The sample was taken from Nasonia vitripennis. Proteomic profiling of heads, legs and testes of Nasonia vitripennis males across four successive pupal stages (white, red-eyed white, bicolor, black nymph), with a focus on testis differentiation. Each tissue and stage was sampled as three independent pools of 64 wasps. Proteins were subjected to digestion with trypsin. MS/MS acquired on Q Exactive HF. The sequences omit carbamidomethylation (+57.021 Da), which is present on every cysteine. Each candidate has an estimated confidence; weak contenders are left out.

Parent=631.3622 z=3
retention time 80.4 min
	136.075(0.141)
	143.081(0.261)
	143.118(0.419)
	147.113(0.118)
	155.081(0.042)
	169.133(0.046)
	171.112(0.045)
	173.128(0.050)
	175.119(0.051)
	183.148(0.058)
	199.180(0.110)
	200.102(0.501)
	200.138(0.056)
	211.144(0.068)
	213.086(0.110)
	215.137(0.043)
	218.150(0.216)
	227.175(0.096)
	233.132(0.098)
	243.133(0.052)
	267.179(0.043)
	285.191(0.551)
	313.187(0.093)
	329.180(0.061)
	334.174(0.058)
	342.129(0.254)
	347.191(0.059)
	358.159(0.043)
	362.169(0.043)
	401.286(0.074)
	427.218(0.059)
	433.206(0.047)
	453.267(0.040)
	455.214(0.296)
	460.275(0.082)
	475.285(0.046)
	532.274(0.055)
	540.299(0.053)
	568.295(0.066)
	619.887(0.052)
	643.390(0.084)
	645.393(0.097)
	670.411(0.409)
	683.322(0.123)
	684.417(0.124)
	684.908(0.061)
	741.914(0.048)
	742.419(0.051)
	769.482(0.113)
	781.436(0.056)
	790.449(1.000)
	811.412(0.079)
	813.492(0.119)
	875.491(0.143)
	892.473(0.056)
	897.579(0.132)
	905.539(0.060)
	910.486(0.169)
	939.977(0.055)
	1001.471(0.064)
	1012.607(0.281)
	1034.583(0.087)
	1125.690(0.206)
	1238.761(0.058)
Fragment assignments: y1 (147.113), y2 (218.150), y3 (347.191), y4 (460.275), y6 (670.411), y7 (769.482), y8 (897.579), y9 (1012.607), y10 (1125.690), y11 (1238.761), y11^2 (619.887), y12^2 (684.417), y13^2 (741.914), y14^2 (790.449), y16^2 (875.491), b2 (143.081), b3 (200.102), b4 (313.187), y2-18 (200.138), y3-18 (329.180), y14-18^2 (781.436), a4 (285.191), int. GI-28 (143.118), int. GI (171.112), int. IP-28 (183.148), int. LI-28 (199.180), int. IP (211.144), int. PD (213.086), int. EL-28 (215.137), int. LI (227.175), int. EL (243.133), int. PDE (342.129), int. DEL (358.159), int. PILE (453.267), int. IPDE (455.214), int. PDELI (568.295), int. PDELID (683.322), y13^2 13C (742.419)
Best candidate: AAGIPDELIDKVPILEAK
Confidence: high
Formula: C86H146N20O27 | Calculated monoisotopic mass: 1891.0666 Da | Error: -1.0 ppm | Bonds covered: 15 of 17 | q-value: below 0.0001 | Protein: Uncharacterized protein (A0A7M7GA16) | Protein's organism: Nasonia vitripennis | Neutral mass: 1891.065 Da | Order not fixed by the main ion series: P13-I14